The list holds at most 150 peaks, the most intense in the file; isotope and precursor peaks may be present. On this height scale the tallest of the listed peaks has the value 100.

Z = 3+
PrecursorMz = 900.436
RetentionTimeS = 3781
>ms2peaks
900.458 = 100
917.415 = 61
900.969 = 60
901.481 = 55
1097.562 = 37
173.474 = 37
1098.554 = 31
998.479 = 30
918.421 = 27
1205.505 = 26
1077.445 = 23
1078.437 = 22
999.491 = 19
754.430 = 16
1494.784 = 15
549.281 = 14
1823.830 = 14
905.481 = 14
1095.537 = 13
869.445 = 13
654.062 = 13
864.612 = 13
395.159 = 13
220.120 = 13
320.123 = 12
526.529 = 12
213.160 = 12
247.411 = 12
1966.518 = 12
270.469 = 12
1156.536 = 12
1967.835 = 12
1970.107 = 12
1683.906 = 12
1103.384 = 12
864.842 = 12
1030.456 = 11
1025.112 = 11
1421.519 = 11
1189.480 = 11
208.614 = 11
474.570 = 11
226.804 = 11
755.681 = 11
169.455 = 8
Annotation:
- 917.415: y8
- 1077.445: y9 +C(cam)
- 1205.505: y10 +Q
- 754.430: b6
- 869.445: b7 +D
- 998.479: b8 +E
- 1097.562: b9 +V
- 549.281: b9^2
- 1494.784: b13
- 918.421: y8+i
- 999.491: b8+i
Likeliest peptide: RVQQEIDEVIGQVQC(cam)PEMADQAR, probability 90%
Chemical formula: C110H183N35O40S2 | Theoretical neutral mass: 2698.2803 Da | Cleavages seen: 7 of 22 | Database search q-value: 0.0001 | Species: Mus musculus | Neutral mass: 2698.286 Da | Stretches of unproven order: R1-I6, I10-V13, P16-R23

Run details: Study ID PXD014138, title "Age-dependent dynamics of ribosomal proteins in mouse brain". Origin (species): Mus musculus. Recorded for this sample: strain: CD-1 IGS. Cleaved with trypsin. Measured on Orbitrap Fusion.